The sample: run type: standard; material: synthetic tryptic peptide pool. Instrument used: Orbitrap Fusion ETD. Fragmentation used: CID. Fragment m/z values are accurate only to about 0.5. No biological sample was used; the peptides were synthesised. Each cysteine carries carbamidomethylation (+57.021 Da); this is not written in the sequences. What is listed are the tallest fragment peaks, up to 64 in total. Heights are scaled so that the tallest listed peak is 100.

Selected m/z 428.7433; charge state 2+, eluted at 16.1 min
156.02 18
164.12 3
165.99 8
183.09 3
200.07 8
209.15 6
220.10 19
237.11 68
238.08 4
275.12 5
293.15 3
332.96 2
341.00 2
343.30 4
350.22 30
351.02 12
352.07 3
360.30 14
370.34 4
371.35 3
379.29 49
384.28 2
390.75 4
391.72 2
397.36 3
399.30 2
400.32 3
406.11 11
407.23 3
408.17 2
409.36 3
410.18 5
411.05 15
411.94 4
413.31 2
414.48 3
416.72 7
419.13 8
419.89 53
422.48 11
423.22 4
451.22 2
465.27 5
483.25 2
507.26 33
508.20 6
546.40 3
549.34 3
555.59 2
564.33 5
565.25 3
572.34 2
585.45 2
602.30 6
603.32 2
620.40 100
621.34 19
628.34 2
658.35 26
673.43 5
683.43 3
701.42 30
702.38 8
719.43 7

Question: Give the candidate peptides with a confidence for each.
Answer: VHITLHH [99%]

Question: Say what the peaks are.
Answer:
- 620.40: y5
- 237.11: b2
- 419.89: precursor-H2O++
- 379.29: y6++
- 507.26: y4
- 350.22: b3
- 701.42: b6
- 220.10: b2-NH3
- 621.34: y5 isotope
- 156.02: y1
- 406.11: y3
- 702.38: b6 isotope
- 602.30: y5-H2O
- 209.15: a2
- 508.20: y4 isotope
- 564.33: b5
- 275.12: y2-H2O
- 673.43: a6
- 423.22: a4
- 546.40: b5-H2O
- 407.23: y3 isotope
- 683.43: b6-H2O
- 293.15: y2
- 565.25: b5 isotope
- 451.22: b4
- 603.32: y5-H2O isotope